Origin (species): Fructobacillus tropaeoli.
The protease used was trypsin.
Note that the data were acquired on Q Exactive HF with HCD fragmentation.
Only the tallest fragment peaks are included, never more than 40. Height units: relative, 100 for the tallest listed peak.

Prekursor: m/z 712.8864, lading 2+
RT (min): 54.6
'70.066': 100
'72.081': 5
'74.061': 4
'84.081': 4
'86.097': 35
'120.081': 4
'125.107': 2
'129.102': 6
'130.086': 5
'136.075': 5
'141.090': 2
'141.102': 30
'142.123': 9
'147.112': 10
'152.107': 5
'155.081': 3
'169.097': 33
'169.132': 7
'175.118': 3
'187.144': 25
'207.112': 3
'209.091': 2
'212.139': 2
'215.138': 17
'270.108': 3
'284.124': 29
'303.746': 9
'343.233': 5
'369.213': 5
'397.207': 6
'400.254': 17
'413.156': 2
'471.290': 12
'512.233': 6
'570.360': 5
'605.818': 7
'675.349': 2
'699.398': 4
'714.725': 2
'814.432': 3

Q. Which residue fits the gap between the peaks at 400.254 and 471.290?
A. They sit 71.036 apart, and that matches alanine (A) (residue mass 71.037).

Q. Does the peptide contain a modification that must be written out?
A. No modifications to list.

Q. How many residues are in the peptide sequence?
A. The peptide has 14 residues.

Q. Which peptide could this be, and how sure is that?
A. LTPADLDEVAGPVK, near certain

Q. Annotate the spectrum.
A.
- 147.112: y1
- 343.233: y3
- 400.254: y4
- 471.290: y5
- 570.360: y6
- 699.398: y7
- 814.432: y8
- 605.818: y12++
- 215.138: b2
- 129.102: y1-H2O
- 130.086: y1-NH3
- 187.144: a2
- 141.102: PA-CO internal
- 155.081: GP internal
- 169.097: PA internal
- 284.124: PAD internal
- 397.207: PADL internal
- 512.233: PADLD internal
- 70.066: Imm-P
- 72.081: Imm-V
- 74.061: Imm-T
- 84.081: Imm-K-NH3
- 86.097: Imm-L/I

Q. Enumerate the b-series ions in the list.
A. b2.